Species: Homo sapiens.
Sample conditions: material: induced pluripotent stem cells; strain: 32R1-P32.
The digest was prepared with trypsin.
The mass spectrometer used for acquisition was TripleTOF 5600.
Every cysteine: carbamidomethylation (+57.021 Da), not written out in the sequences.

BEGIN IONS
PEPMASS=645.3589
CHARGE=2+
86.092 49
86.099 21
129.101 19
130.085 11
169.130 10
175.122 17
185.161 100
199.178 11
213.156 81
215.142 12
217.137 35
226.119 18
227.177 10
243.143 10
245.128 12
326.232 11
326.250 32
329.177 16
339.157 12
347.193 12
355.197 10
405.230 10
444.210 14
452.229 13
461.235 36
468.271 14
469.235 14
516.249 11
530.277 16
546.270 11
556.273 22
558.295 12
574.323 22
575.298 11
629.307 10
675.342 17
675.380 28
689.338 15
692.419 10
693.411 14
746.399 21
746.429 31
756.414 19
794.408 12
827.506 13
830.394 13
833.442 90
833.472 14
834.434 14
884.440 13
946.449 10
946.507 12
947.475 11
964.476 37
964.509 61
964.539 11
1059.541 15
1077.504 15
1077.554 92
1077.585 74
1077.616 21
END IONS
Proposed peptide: VILMSATLNAEK
Assignment confidence: 0.99
Runners-up: none in contention
PTMs: none | Precursor mass error: -2.2 ppm | Matched intensity: 48% | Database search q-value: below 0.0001 | Precursor neutral mass: 1288.703 Da
Assignments: 185.16 (a2), 1077.55 (y10), 833.44 (y8), 213.16 (b2), 964.48 (y9), 461.24 (y4), 326.25 (b3), 675.38 (y6), 574.32 (y5), 86.10 (imm L/I), 746.40 (y7), 129.10 (y1-H2O), 329.18 (y3-H2O), 530.28 (y10-H2O 2+), 1059.54 (y10-H2O), 444.21 (y4-NH3), 347.19 (y3), 130.09 (y1-NH3), 227.18 (int IL), 946.45 (y9-H2O)